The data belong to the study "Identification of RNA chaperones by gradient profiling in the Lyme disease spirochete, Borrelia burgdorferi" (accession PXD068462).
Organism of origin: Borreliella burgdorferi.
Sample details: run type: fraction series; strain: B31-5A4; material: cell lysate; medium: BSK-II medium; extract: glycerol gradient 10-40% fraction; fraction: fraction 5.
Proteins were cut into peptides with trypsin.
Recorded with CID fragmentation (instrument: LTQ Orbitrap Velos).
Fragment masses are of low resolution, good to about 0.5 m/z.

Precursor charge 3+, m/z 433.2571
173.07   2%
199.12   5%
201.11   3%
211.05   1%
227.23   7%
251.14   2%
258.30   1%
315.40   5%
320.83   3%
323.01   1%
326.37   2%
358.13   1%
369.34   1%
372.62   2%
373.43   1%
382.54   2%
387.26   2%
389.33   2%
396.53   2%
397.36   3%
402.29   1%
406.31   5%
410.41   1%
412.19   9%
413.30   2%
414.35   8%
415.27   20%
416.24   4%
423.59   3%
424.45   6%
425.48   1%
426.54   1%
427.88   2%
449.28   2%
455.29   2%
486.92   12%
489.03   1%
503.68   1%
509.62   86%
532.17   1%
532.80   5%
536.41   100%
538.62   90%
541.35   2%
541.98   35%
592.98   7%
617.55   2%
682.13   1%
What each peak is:
536.41  y9(2+)
486.92  y8(2+)
592.98  y10(2+)
227.23  b2
199.12  a2
315.40  y5(2+)
What it could be:
- ILVIDDNRAIR	98%
Modified residues: none
Formula: C56H100N18O17
Bond coverage: 4 of 10
Protein: Uncharacterized protein BB0570 (BB0570, Q0MYS3)
Location: 5-15
Precursor neutral mass: 1296.749 Da